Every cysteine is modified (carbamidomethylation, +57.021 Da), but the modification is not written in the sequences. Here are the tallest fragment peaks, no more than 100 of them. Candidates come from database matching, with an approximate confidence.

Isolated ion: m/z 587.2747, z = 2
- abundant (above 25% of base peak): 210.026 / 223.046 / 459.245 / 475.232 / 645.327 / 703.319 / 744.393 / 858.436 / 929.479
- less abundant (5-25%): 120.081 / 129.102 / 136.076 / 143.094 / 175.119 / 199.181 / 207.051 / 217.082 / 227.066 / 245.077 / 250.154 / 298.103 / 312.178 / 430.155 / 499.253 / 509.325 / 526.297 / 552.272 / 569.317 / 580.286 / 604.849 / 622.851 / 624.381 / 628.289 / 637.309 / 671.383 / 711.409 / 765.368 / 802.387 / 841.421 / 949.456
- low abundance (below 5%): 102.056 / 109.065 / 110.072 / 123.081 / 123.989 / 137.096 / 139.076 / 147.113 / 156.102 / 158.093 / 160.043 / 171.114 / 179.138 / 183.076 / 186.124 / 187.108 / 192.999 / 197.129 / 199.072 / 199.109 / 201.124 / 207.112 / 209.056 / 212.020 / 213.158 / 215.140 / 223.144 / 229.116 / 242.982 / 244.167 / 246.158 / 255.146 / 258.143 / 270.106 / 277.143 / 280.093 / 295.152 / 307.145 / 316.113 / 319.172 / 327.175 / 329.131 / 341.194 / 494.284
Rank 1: (+42.01)-DSANVWFHR
Confidence: fairly high, 85%
PTMs: acetylation on the N-terminus | Formula: C53H72N16O15 | Monoisotopic mass: 1172.5363 Da | Precursor mass error: -1.2 ppm | Intensity explained: 39% | From protein: Uncharacterized protein (CHLRE_09g398700v5, A0A2K3DCZ6) | Location: 331-339 | Organism: Chlamydomonas reinhardtii
Peaks accounted for:
y4 645.327
y6 858.436
y5 744.393
y7 929.479
y3 459.245
y1 175.119
imm. F 120.081
b3-18 298.103
y2 312.178
b2-18 227.066
a2 217.082
b4 430.155
b2 245.077
imm. H 110.072
y1-17 158.093
b3 316.113
y2-17 295.152

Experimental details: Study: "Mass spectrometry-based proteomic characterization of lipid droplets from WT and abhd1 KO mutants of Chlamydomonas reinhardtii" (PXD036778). Biological source: Chlamydomonas reinhardtii. Protease used: trypsin. The instrument was Q Exactive HF.